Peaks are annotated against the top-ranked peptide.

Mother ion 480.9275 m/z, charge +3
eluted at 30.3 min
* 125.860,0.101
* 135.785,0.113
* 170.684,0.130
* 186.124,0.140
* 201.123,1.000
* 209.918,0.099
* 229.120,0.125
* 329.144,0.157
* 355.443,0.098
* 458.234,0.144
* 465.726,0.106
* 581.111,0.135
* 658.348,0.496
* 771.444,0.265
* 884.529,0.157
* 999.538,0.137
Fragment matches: {"458.234": "y4", "658.348": "y6", "771.444": "y7", "884.529": "y8", "999.538": "y9", "229.120": "b2", "201.123": "a2", "329.144": "int NVD"}
Likeliest peptide: DLNVDLLSLSSHK - confident, 99%
Modifications: none
Formula: C62H105N17O22
Theoretical neutral mass: 1439.7620 Da
Precursor mass error: -0.9 ppm
Explained intensity: 73%
Species: Eubacterium maltosivorans
Residues the ladder does not order: D1-L2, N3-V4, S8-L9, S10-K13

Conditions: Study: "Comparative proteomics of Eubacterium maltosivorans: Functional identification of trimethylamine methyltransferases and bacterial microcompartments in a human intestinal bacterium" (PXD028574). Material from Eubacterium maltosivorans was analysed. Conditions of this sample: material: cells; medium: basal medium with 2.5 g/L peptone and 2.5 g/L yeast extract; treatment: carnitine; dose: 20 mM; time: late exponential phase. Proteins were proteolysed with trypsin. Fragmentation was carried out by HCD, with Orbitrap Exploris 480 as the instrument.